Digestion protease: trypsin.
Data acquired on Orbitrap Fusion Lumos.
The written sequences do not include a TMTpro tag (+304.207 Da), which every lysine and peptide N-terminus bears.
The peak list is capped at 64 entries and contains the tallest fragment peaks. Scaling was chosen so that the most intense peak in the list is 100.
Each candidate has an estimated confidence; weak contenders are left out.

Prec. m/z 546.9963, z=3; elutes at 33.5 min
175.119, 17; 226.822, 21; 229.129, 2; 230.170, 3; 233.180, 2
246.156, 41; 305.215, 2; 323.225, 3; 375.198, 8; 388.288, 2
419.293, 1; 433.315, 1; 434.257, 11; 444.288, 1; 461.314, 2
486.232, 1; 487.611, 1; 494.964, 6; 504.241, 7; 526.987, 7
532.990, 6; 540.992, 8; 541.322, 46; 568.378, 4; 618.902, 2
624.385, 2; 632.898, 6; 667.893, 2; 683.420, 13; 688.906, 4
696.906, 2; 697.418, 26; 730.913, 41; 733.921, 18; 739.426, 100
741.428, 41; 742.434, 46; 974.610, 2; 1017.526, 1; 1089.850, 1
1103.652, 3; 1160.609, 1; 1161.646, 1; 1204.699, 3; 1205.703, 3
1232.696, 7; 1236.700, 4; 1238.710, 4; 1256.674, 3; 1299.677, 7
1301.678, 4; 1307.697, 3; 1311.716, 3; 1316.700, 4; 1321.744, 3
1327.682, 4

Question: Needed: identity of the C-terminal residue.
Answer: R, that is, arginine.

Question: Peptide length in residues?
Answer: 8 residues.

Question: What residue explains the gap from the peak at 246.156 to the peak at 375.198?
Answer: The match is glutamate (E): gap 129.042, residue mass 129.043.

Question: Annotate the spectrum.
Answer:
175.119  y1 +R
246.156  y2 +A
375.198  y3 +E
504.241  y4 +E
461.314  b1 +R
568.378  b4(2+) +KLE
632.898  b5(2+) +E
697.418  b6(2+) +E
229.129  y2-17
486.232  y4-18
1161.646  y7-17
624.385  b5-17(2+)
688.906  b6-17(2+)
540.992  precursor-18(3+)
541.322  precursor-17(3+)
305.215  intact tag

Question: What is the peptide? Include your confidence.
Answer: RKLEEEAR
How sure: almost certain, 98%

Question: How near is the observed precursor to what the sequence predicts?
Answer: Compared with the calculated m/z (546.9976), the error amounts to -2.4 ppm.